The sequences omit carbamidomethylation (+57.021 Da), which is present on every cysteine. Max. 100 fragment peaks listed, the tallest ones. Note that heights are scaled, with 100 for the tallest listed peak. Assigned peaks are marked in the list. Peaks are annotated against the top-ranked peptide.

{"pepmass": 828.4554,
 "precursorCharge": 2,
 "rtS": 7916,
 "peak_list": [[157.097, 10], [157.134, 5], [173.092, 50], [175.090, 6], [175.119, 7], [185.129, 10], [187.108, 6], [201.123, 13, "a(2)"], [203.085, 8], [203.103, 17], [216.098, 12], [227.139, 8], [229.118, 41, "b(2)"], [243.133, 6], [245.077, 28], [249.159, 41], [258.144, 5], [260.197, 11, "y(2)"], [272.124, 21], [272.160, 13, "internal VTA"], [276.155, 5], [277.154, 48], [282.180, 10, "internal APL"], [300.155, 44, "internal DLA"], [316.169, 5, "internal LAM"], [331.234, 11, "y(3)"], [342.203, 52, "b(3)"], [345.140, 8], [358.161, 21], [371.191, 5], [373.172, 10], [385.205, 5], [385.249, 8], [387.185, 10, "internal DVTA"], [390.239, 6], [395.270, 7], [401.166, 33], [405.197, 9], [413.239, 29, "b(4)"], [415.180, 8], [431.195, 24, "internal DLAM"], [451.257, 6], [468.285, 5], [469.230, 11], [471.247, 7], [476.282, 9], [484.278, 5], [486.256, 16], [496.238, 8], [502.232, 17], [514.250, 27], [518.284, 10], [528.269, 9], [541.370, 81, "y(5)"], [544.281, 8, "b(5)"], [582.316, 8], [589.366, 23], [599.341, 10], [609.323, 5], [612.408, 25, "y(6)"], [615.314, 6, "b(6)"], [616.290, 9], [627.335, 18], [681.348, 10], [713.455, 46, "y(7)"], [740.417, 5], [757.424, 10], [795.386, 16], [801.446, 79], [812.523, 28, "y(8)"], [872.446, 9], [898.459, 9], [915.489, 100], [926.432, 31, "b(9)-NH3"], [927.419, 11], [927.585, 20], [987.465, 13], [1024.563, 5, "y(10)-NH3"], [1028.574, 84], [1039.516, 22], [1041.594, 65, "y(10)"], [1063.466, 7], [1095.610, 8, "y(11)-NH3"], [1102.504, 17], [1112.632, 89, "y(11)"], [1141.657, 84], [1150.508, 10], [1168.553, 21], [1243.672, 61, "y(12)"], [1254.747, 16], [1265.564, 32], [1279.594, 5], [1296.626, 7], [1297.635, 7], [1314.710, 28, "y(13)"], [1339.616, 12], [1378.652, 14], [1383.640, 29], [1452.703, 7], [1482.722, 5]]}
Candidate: IDLAMANDVTAPLAIK
Estimated probability: 99%
Modifications: none | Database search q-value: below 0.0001 | Species: Aquifex aeolicus | Observed mass: 1654.896 Da | Order taken from the database: I1-D2, N7-D8, P12-L13, I15-K16

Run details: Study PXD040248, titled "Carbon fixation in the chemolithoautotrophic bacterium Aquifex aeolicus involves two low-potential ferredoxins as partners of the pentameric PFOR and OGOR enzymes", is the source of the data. Material from Aquifex aeolicus was analysed. The digesting enzyme was trypsin. Fragmentation by HCD; spectra measured on Q Exactive.